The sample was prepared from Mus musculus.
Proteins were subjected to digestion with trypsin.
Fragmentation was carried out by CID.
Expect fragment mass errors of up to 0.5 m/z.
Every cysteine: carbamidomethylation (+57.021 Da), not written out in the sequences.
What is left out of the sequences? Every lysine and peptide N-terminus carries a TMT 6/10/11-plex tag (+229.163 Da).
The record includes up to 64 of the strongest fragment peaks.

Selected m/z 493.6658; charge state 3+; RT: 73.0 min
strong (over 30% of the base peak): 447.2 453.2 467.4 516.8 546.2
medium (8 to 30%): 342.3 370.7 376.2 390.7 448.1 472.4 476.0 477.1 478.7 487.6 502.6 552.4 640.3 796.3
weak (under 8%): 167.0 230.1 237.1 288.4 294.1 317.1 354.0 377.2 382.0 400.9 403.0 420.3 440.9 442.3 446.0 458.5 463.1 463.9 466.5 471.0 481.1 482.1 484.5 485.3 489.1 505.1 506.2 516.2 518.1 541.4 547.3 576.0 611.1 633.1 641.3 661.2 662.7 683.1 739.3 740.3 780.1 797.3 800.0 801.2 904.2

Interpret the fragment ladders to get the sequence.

Precursor at m/z 493.6658 and 3+, hence neutral mass 1477.976 Da.

y ions read from the C-terminal end; the starting point is water plus a proton (19.018):
y1 376.2: +357.2 = K(+229.16)
y2 447.2: +71.0 = A
y3 546.2: +99.0 = V
Interval from the last y ion to the full peptide (MH+): 932.8 = a gap (residues unknown)

b ladder as read from the N-terminus, with a proton (1.007) as the base:
b2 442.3: +441.3 = possibly D + P, or L/I + V, after taking off the terminal +229.16 (order not shown)
b3 541.4: +99.1 = V
b4 640.3: +98.9 = V
b5 739.3: +99.0 = V
b6 796.3: +57.0 = G

Given the precursor mass, the b ion at 796.3 and the y ion at 546.2 break bonds that are 137.5 apart: H

Sequence with mass gaps: [441.3 Da]VVVGHVAK.

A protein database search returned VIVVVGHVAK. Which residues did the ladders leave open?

[TMT6plex]-VI weighs 441.315, for the gap of 441.3.
The whole peptide comes to 1477.975 Da, against 1477.976 measured.

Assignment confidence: confident, 99%
Fragment ions:
342.3: y(4)(2+)
370.7: y(5)(2+) or b(5)(2+)
376.2: y(1)
377.2: y(1) isotope
420.3: y(6)(2+)
442.3: b(2)
447.2: y(2)
448.1: y(2) isotope
467.4: b(7)(2+)
487.6: p-H2O(3+)
516.8: b(8)(2+)
541.4: b(3)
546.2: y(3)
547.3: y(3) isotope
552.4: b(9)(2+)
576.0: y(9)(2+)
640.3: b(4)
641.3: b(4) isotope
739.3: b(5)
796.3: b(6)
797.3: b(6) isotope